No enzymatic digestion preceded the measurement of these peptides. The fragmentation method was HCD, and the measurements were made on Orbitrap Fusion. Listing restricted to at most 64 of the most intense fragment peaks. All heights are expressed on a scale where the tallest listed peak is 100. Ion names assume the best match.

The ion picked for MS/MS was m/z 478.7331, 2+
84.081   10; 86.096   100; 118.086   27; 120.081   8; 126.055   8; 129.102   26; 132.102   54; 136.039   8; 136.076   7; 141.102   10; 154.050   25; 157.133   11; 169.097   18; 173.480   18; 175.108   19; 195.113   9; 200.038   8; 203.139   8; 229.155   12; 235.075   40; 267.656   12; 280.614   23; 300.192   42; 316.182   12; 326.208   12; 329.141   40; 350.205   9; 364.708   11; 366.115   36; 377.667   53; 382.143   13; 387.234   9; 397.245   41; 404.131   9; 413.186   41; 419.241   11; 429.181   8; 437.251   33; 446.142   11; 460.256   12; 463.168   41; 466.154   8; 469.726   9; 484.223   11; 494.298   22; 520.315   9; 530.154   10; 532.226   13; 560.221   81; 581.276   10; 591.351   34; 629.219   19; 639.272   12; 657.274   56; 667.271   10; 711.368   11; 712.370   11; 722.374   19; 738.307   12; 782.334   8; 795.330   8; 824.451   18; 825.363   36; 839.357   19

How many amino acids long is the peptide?
Peptide length = 9 residues.

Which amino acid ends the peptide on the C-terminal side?
L/I (leucine or isoleucine).

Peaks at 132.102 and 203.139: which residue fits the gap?
Difference 71.037, in line with alanine (A) (residue mass 71.037).

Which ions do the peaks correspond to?
y1 (132.10) | y2 (203.14) | y3 (300.19) | y4 (397.25) | y5 (494.30) | y6 (591.35) | b2 (235.08) | b3 (366.12) | b4 (463.17) | b5 (560.22) | b6 (657.27) | b8 (825.36) | a5 (532.23) | precursor-H2O++ (469.73) | int(PA-CO) (141.10) | int(PA) (169.10) | int(PP) (195.11) | int(PPPPA) (460.26) | imm. L/I (86.10)

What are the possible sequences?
{"SM(+15.99)MPPPPAL": "95%"}

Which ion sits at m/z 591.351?
Identity of m/z 591.351: y6 - the last 6 residues (PPPPAL), charge 1+.

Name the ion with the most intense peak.
The peak at m/z 86.096 belongs to imm. L/I, i.e. the immonium ion of leucine or isoleucine.

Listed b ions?
b2, b3, b4, b5, b6 and b8.